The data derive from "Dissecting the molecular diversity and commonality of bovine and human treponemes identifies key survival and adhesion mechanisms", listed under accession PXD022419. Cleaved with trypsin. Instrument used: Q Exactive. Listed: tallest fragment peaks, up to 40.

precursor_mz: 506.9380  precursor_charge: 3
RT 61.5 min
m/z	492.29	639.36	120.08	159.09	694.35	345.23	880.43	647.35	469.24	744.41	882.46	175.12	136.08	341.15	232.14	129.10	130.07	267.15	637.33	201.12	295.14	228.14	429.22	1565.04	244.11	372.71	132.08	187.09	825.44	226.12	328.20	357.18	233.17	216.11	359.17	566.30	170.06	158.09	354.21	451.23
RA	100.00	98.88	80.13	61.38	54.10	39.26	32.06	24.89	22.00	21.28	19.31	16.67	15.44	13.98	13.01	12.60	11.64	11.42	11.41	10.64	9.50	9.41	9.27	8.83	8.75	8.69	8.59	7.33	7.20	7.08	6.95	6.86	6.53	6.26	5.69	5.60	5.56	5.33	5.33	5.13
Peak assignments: y1 +R at 175.12; y2 +G at 232.14; y3 +L at 345.23; y4 +F at 492.29; y5 +F at 639.36; y6 +W at 825.44; y7 +G at 882.46; b3 +KPQ at 354.21; b4 +D at 469.24; b5 +P at 566.30; b6 +A at 637.33; b7 +G at 694.35; b8 +W at 880.43; y1-NH3 at 158.09; y3-NH3 at 328.20; b4-H2O at 451.23; b4-H2O++ at 226.12; int GW-CO at 216.11; int GW at 244.11; int FF-CO at 267.15; int FF at 295.14; int PQD at 341.15; Imm-F at 120.08; Imm-W at 159.09
Suggested sequence: KPQDPAGWFFLGR
Match probability: 90%
Other candidates: none
Calculated monoisotopic mass: 1517.7779 Da
Mass error: +9.4 ppm
Explained intensity: 79%
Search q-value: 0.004
Precursor neutral mass: 1517.792 Da
Stretches of unproven order: K1-Q3